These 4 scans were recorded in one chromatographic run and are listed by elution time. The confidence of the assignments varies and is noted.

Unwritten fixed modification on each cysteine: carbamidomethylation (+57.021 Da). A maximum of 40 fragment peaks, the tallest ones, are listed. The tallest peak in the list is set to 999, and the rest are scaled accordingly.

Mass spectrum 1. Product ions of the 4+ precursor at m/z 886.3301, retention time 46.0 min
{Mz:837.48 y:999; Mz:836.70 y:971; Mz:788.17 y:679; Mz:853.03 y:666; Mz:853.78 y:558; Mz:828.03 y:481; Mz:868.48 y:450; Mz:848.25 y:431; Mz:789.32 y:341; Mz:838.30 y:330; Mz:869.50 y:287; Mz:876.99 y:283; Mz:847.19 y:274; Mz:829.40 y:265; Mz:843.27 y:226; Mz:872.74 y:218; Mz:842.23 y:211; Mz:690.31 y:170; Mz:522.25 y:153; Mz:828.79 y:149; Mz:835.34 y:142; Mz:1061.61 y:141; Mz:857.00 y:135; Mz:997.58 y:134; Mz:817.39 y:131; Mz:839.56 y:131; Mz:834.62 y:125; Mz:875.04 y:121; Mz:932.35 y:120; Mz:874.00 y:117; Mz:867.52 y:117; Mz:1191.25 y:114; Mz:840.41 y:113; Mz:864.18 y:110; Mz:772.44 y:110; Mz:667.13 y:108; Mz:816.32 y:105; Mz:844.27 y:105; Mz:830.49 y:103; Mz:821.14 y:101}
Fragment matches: 690.31 [y(7)+], 997.58 [y(18)++], 1061.61 [y(19)++ +Q], 835.34 [b(10)+], 932.35 [b(11)+ +P], 839.56 [b(17)++], 817.39 [b(10)-H2O+]
Candidate: EGGGDSSASSPTEEEQEQGEMSACS(ph)DEGTAQEGK with an M+1 precursor (very low) / EGGGDSSASSPTEEEQEQGEMS(ph)ACSDEGTAQEGK with an M+1 precursor (very low)
The fragments leave the site open.

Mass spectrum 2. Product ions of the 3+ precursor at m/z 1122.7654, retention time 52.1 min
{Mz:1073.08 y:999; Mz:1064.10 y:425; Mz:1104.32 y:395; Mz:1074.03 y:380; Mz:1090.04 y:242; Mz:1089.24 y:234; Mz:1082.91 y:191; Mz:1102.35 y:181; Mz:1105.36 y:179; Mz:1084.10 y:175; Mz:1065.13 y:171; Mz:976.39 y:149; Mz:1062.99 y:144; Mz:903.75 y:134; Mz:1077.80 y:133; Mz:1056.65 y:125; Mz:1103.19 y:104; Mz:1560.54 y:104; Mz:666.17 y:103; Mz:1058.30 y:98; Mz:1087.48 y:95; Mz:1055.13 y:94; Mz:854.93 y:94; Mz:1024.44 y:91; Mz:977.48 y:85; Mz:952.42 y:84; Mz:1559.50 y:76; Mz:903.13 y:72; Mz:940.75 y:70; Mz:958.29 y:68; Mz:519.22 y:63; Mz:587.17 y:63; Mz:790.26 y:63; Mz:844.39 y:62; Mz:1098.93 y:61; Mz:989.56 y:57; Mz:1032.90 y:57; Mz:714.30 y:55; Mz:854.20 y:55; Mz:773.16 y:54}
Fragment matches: 714.30 [y(7)+], 1087.48 [y(10)+ +EED], 854.93 [y(15)++], 1559.50 [b(15)+], 940.75 [b(18)++ +PS(ph)G], 1024.44 [b(19)++ +S(ph)], 854.20 [y(16)-H3PO4++], 1560.54 [b(30)-H3PO4++], 903.75 [y(16)++ or b(17)-H2O++], 1089.24 [y(19)++ or b(20)++]
Candidate: ELVGDTGSQEGDNEQPS(ph)GS(ph)ETEEDPSASPQK with an M+2 precursor (very low) / ELVGDTGSQEGDNEQPS(ph)GSETEEDPSAS(ph)PQK with an M+2 precursor (very low) / ELVGDTGSQEGDNEQPS(ph)GSET(ph)EEDPSASPQK with an M+2 precursor (very low)
The fragments leave the site open.

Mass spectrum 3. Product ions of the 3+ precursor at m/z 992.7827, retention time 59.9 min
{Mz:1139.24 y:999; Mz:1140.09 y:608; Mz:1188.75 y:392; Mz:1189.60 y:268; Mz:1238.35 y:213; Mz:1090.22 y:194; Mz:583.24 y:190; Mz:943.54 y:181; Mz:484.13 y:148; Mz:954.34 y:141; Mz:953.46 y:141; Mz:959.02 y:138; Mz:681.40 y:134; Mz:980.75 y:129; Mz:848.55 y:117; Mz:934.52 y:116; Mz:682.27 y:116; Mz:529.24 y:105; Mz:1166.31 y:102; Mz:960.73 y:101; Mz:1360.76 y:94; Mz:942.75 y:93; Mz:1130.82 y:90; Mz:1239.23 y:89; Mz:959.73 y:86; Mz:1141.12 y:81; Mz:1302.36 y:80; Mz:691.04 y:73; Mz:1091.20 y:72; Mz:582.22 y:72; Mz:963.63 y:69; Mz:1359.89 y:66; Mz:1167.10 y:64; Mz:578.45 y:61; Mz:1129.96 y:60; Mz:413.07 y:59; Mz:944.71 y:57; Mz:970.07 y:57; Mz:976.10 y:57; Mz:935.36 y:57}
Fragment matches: 578.45 [y(10)++], 691.04 [y(13)++ +GPA], 848.55 [y(16)++ +GEE], 934.52 [y(18)++ +GD], 970.07 [y(19)++ +A], 1139.24 [y(22)++ +PLQ], 1188.75 [y(23)++ +V], 1238.35 [y(24)++ +V], 1302.36 [y(26)++ +GA], 1359.89 [y(27)++ +N(deam)], 959.73 [b(20)++], 529.24 [y(10)-H3PO4++], 1129.96 [y(22)-H2O++], 413.07 [b(4)-NH3+], 484.13 [b(5)-NH3+], 582.22 [b(6)-H2O+], 681.40 [b(7)-H2O+], 583.24 [b(6)-NH3+ or b(12)++], 1090.22 [y(22)-H3PO4++ or y(21)++]
Candidate: QEN(deam)GAVVPLQAGDGEEGPAPQPHSPPS(ph)TK with an M+1 precursor (fairly high)
PTMs: deamidation on N3 and phosphorylation on S27
Cleavages seen: 11 of 28

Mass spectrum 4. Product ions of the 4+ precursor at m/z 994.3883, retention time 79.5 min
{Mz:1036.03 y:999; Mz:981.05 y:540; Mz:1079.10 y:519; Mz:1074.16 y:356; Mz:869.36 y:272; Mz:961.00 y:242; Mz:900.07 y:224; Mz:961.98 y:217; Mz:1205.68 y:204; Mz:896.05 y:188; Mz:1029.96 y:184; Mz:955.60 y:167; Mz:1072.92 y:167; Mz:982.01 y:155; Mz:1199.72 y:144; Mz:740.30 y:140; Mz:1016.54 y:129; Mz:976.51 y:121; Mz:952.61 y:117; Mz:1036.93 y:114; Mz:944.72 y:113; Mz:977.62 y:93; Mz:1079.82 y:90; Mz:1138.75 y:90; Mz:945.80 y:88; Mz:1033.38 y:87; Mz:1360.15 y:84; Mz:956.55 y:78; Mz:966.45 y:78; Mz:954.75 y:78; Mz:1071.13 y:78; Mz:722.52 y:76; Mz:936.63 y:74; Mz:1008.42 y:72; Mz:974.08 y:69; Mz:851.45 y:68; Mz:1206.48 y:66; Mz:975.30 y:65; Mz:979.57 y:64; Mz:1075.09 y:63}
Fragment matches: 896.05 [y(14)++], 952.61 [y(15)++ +L], 981.05 [y(16)++ +G], 1016.54 [y(17)++ +A], 1074.16 [y(18)++ +D], 1138.75 [y(19)++ +E], 1079.10 [y(27)+++], 1205.68 [y(31)+++], 740.30 [b(7)+], 869.36 [b(8)+ +E], 966.45 [b(9)+ +P], 851.45 [b(8)-H2O+], 1036.03 [b(19)++ or y(26)+++]
Candidate: EETPPSVEPEEEEDTEDAGLDDWEAMAS(ph)DEEREK with an M+1 precursor (fairly high)
PTMs: phosphorylation on S28
Cleavages seen: 10 of 33

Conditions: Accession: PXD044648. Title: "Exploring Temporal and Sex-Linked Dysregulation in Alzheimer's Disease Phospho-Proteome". The sample originates from Mus musculus. Global hippocampal phosphoproteome profiling of the 5XFAD familial Alzheimer's disease mouse model versus wild-type mice across three ages (three, six and nine months) with equal numbers of males and females. These runs belong to the nine-month time point. Hippocampus lysed in 2% SDS with protease/phosphatase inhibitors, FASP digestion with LysC/trypsin, C18 desalting, TiO2 phosphopeptide enrichment; 300 ng injected, randomized; NanoAcquity UPLC with Orbitrap Elite LC-MS/MS. The sample: material: hippocampus; time: 9 months of age; extract: TiO2-enriched phosphopeptides. Enzyme used for proteolysis: trypsin. How were the spectra acquired? On LTQ Orbitrap Elite, using CID. Fragment tolerance: 0.5 m/z.